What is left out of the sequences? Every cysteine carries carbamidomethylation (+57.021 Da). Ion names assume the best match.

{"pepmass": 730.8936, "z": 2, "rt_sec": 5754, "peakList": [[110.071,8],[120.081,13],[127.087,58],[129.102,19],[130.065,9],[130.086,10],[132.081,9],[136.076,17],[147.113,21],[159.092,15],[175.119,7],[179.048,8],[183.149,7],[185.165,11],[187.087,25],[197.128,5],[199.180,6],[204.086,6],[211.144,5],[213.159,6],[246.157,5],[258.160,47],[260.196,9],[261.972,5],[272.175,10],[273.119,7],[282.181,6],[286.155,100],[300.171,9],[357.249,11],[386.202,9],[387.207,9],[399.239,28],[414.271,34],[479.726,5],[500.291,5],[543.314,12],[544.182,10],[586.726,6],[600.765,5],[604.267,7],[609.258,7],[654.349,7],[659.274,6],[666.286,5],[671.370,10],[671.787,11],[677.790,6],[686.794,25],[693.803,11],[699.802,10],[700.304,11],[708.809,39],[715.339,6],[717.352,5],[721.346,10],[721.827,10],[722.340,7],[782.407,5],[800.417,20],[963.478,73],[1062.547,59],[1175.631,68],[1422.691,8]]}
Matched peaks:
147.113	y1
260.196	y2
357.249	y3
414.271	y4
543.314	y5
671.370	y6
800.417	y7
963.478	y8
1062.547	y9
1175.631	y10
286.155	b2
399.239	b3
129.102	y1-H2O
130.086	y1-NH3
654.349	y6-NH3
782.407	y7-H2O
258.160	a2
183.149	PL-CO internal
185.165	LV-CO internal
211.144	PL internal
213.159	LV internal
272.175	WL-CO internal
300.171	WL internal
136.076	imm Y
159.092	imm W
Proposed sequence: VWLVYEQEGPLK
Confidence: 99%
Lower-ranked matches: none
Modified residues: none | Calculated monoisotopic mass: 1459.7711 Da | Error: +1.0 ppm | Share of listed intensity explained: 60% | Backbone bonds with an ion: 10 of 11 | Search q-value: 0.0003 | Taxon: Bos taurus | Neutral mass: 1459.773 Da | Termini: one end was not made by the enzyme | Stretches of unproven order: V1-W2

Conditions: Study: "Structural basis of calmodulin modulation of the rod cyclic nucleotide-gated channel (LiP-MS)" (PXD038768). Species sampled: Bos taurus. Recorded for this sample: material: rod outer segment membranes. Protein cleavage by trypsin. The measurements used Orbitrap Exploris 480 as the mass spectrometer and HCD for fragmentation.